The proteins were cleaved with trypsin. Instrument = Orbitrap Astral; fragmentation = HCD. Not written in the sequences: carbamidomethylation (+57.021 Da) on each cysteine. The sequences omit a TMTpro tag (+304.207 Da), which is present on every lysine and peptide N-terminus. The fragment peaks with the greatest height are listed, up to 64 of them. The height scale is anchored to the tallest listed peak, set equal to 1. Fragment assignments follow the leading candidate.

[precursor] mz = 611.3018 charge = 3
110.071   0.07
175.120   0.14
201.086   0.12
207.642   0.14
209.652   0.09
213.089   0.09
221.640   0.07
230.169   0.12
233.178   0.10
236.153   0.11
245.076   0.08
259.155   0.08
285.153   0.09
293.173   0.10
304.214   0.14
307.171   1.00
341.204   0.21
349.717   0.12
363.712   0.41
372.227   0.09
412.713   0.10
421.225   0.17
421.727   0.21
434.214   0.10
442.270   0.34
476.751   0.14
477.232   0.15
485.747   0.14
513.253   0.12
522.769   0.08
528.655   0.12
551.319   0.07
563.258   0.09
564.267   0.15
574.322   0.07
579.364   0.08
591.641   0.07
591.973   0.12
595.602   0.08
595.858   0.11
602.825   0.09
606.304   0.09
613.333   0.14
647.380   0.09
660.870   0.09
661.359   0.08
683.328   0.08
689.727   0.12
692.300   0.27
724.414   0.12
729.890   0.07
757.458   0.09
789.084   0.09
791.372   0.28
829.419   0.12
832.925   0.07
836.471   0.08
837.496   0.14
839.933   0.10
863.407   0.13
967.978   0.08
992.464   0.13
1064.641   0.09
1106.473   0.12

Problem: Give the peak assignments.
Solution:
- 175.120: y1
- 434.214: y3
- 563.258: y4
- 692.300: y5
- 791.372: y6
- 1106.473: y9
- 442.270: b1
- 221.640: b1++
- 613.333: b3
- 307.171: b3++
- 363.712: b4++
- 421.225: b5++
- 485.747: b6++
- 412.713: b5-NH3++
- 477.232: b6-NH3++
- 201.086: int. EA
- 245.076: int. DE
- 285.153: int. GNL
- 110.071: Imm-H

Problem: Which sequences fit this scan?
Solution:
* HGNLDEAVEECVR (99%)

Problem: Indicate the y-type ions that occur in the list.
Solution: y1, y3, y4, y5, y6 and y9.

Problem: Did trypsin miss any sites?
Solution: Missed sites: 0.

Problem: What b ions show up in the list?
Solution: b1, b3, b4, b5 and b6.